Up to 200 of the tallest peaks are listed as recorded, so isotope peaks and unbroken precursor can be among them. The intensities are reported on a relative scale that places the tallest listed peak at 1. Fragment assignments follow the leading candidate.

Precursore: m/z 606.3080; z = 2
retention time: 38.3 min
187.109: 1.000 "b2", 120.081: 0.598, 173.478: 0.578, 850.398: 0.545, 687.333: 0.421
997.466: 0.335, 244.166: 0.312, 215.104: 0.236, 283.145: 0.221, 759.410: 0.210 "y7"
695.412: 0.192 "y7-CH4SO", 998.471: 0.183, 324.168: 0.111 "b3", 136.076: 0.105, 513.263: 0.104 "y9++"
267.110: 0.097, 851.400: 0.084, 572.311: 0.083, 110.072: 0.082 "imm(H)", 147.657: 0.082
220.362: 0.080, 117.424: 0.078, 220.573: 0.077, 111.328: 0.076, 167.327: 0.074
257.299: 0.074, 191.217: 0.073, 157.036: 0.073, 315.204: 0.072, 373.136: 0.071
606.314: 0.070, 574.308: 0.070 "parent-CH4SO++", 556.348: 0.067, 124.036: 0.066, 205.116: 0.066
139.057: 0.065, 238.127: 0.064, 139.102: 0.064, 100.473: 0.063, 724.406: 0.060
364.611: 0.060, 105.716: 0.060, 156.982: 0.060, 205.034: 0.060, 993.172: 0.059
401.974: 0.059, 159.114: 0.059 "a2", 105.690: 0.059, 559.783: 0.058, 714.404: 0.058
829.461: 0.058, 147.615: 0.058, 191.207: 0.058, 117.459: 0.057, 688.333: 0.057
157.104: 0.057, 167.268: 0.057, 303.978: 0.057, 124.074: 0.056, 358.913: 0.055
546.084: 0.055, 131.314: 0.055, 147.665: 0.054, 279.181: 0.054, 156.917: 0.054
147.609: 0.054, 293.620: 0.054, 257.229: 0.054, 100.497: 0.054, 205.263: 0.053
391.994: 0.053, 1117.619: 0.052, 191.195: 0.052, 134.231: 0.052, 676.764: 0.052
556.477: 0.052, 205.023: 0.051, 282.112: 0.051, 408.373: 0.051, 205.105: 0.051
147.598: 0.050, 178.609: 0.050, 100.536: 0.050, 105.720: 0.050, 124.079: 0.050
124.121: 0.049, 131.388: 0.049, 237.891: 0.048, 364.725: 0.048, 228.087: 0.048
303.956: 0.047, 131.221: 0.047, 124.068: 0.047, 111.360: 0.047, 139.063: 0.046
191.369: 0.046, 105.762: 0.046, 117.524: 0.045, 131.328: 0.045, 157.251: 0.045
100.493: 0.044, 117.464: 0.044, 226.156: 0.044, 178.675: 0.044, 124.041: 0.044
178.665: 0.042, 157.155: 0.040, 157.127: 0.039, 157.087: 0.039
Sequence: SVHEPM(ox)PTGIK
Estimated confidence: 85%
Monoisotopic mass: 1210.6016 Da
Error: -0.1 ppm
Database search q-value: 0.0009
Taxon: Nitratidesulfovibrio vulgaris
Order not fixed by the main ion series: S1-V2, P5-K11
Probably mixed in: DVFYDEQAPK/2 at m/z 606.28, with 215.104 b2 | 244.166 y2 | 315.204 y3 | 687.333 y6 | 850.398 y7 | 997.466 y8

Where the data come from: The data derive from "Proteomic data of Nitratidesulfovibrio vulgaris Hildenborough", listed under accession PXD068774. In terms of species, the sample is from Nitratidesulfovibrio vulgaris str. Hildenborough. Protein digestion was performed with trypsin. Instrument and fragmentation method: Orbitrap Fusion, HCD.